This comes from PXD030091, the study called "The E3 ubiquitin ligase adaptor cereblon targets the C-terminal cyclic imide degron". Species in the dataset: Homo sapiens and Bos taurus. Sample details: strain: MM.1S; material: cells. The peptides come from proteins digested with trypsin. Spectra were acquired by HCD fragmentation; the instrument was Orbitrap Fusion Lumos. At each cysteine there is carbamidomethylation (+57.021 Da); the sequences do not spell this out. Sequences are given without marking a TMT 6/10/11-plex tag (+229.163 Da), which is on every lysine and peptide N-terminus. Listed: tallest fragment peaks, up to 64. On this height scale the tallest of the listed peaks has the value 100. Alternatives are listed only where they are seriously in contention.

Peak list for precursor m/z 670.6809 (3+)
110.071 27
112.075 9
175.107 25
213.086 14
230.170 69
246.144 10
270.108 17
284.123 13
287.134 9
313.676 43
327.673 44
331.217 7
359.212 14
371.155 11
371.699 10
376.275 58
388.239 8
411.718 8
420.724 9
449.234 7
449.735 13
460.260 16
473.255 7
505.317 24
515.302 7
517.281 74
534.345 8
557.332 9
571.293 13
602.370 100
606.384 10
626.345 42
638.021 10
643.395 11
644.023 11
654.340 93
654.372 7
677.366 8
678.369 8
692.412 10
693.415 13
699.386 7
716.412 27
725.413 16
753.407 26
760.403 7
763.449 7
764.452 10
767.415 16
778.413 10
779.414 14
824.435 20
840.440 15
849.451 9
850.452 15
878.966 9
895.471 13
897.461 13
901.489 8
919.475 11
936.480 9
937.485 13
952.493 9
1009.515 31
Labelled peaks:
376.275: y1 +K
505.317: y2 +E
602.370: y3 +P
716.412: y4 +N
901.489: y6 +GQ
359.212: b1 +E
460.260: b2 +T
517.281: b3 +G
654.340: b4 +H
327.673: b4++
753.407: b5 +V
840.440: b6 +S
420.724: b6++
897.461: b7 +G
449.234: b7++
699.386: y4-NH3
411.718: b6-H2O++
331.217: a1
626.345: a4
725.413: a5
213.086: int. PD
270.108: int. GPD
110.071: imm H
230.170: whole tag
Call: ETGHVSGPDGQNPEK (0.99)
Modifications: only the fixed ones
Elemental formula: C79[13C]8H138N22[15N]2O30
Monoisotopic mass: 2009.0220 Da
Precursor mass error: -0.6 ppm
Explained intensity: 60%
Cleavages seen: 12 of 14
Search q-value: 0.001
Measured neutral mass: 2009.021 Da